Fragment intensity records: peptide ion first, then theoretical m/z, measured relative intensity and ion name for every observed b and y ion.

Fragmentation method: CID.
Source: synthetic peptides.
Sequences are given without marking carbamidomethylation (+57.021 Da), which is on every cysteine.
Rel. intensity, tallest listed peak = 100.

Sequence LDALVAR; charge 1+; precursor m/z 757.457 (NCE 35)
413.239, 100% = b(4);
300.155, 65% = b(3);
512.308, 28% = b(5);
644.373, 6% = y(6);
458.309, 5% = y(4);
583.345, 3% = b(6);
229.118, 2% = b(2);
246.156, 2% = y(2);
345.224, 2% = y(3);
529.346, 1% = y(5)

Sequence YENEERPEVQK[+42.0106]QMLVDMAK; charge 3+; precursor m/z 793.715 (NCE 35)
1044.017, 100% = y(17)++;
922.474, 30% = y(15)++;
722.839, 27% = b(11)++;
779.902, 22% = y(13)++;
807.410, 22% = y(7);
857.953, 21% = y(14)++;
958.465, 21% = b(15)++;
676.370, 18% = y(6);
821.342, 17% = b(6);
935.469, 16% = y(8);
665.241, 14% = b(5);
731.376, 13% = y(12)++;
1081.498, 13% = b(17)++;
464.217, 12% = y(4);
908.930, 12% = b(14)++;
666.854, 11% = y(11)++;
852.388, 11% = b(13)++;
1105.574, 11% = y(9);
1108.538, 11% = y(18)++;
563.286, 10% = y(5);
637.786, 10% = b(10)++;
293.113, 9% = b(2);
1117.017, 9% = b(18)++;
986.995, 8% = y(16)++;
1146.506, 8% = b(9);
573.757, 7% = b(9)++;
617.320, 6% = y(10)++;
918.395, 6% = b(7);
1047.438, 6% = b(8);
349.190, 5% = y(3);
536.199, 5% = b(4);
1274.565, 5% = b(10);
553.291, 4% = y(9)++;
1015.978, 4% = b(16)++;
1233.633, 4% = y(10);
404.209, 3% = y(7)++;
282.147, 2% = y(5)++;
407.156, 2% = b(3);
411.175, 2% = b(6)++;
524.223, 2% = b(8)++;
786.868, 2% = b(12)++;
1444.670, 2% = b(11);
338.689, 1% = y(6)++;
468.238, 1% = y(8)++

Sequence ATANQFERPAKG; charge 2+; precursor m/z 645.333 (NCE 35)
559.291, 100% = y(10)++;
918.443, 77% = b(8);
528.325, 70% = y(5);
804.436, 69% = y(7);
523.773, 46% = y(9)++;
607.817, 38% = b(11)++;
657.368, 35% = y(6);
372.224, 34% = y(4);
609.815, 32% = y(11)++;
1086.533, 28% = b(10);
486.231, 24% = b(5);
932.495, 22% = y(8);
1046.538, 17% = y(9);
762.342, 16% = b(7);
543.770, 13% = b(10)++;
633.299, 11% = b(6);
1117.575, 10% = y(10);
358.172, 8% = b(4);
204.134, 5% = y(2);
459.725, 3% = b(8)++;
275.171, 2% = y(3);
329.188, 2% = y(6)++;
402.722, 2% = y(7)++;
466.751, 2% = y(8)++;
508.251, 2% = b(9)++

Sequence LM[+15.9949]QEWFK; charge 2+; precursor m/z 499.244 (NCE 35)
737.362, 100% = y(5);
442.702, 19% = y(6)++;
261.127, 17% = b(2);
480.261, 13% = y(3);
884.397, 13% = y(6);
609.303, 12% = y(4);
294.181, 11% = y(2);
851.376, 9% = b(6);
704.307, 7% = b(5);
518.228, 6% = b(4);
389.185, 4% = b(3);
147.113, 2% = y(1)

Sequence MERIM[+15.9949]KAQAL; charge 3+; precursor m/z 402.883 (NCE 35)
538.300, 100% = y(9)++;
417.191, 12% = b(3);
473.779, 12% = y(8)++;
530.276, 5% = b(4);
261.090, 3% = b(2);
132.102, 2% = y(1);
502.754, 2% = b(8)++;
677.365, 2% = y(6);
203.139, 1% = y(2)

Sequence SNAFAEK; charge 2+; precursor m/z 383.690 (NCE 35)
565.298, 100% = y(5);
202.082, 41% = b(2);
494.261, 32% = y(4);
347.193, 30% = y(3);
273.119, 15% = b(3);
147.113, 12% = y(1);
276.155, 7% = y(2);
420.188, 4% = b(4);
679.341, 4% = y(6);
340.174, 3% = y(6)++;
491.225, 3% = b(5);
620.267, 3% = b(6)